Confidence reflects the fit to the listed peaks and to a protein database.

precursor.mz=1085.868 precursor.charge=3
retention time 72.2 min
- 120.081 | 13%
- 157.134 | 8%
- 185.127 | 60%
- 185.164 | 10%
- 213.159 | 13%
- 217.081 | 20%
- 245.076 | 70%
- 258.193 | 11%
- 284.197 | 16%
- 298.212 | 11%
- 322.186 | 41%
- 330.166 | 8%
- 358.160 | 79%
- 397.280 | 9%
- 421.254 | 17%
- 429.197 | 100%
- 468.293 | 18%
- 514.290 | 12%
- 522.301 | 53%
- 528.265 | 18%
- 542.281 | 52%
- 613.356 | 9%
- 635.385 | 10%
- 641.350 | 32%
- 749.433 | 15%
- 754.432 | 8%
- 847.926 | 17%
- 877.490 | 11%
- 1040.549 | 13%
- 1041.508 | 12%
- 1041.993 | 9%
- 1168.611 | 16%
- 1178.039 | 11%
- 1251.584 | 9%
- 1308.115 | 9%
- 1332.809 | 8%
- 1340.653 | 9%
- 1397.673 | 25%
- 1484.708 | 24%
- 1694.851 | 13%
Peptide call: DEIALVLFGTDGTDNPLSGGDQYQNITVHR[Label:13C(6)15N(4)]
Chance of being right: 99%
Chemical formula: C134[13C]6H217N35[15N]4O50
Theoretical neutral mass: 3254.5719 Da
Matched intensity: 91%
Bonds covered: 20 of 29
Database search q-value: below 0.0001
From protein: X-ray repair cross-complementing protein 5 (XRCC5, P13010)
Taxon: Homo sapiens
Observed mass: 3254.582 Da
Ions assigned: [(429.197, "b4"), (358.160, "b3"), (245.076, "b2"), (185.127, "y1"), (522.301, "y4"), (542.281, "b5"), (322.186, "y2"), (641.350, "b6"), (1397.673, "y12"), (1484.708, "y13"), (217.081, "a2"), (847.926, "y15++"), (421.254, "y3"), (284.197, "internal ALV"), (1168.611, "y9"), (749.433, "y6"), (120.081, "F immonium"), (1040.549, "y8"), (213.159, "internal LV"), (1694.851, "y15"), (514.290, "a5"), (877.490, "y7"), (1178.039, "y22++"), (298.212, "internal IAL"), (635.385, "y5"), (185.164, "internal LV-CO"), (1308.115, "y24++"), (397.280, "internal IALV"), (1340.653, "y11"), (1251.584, "y23++"), (613.356, "a6"), (330.166, "a3"), (754.432, "b7")]

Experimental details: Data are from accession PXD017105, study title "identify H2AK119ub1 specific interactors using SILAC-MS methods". The sample was prepared from Homo sapiens. Recorded for this sample: strain: HEK293T; material: nuclear extract pull-down; extract: mononucleosome pull-down, in-gel digest; bait: H2AK119ub1 mononucleosome and unmodified H2A mononucleosome mixed. Protein cleavage by trypsin. Which instrument and fragmentation? Q Exactive and HCD.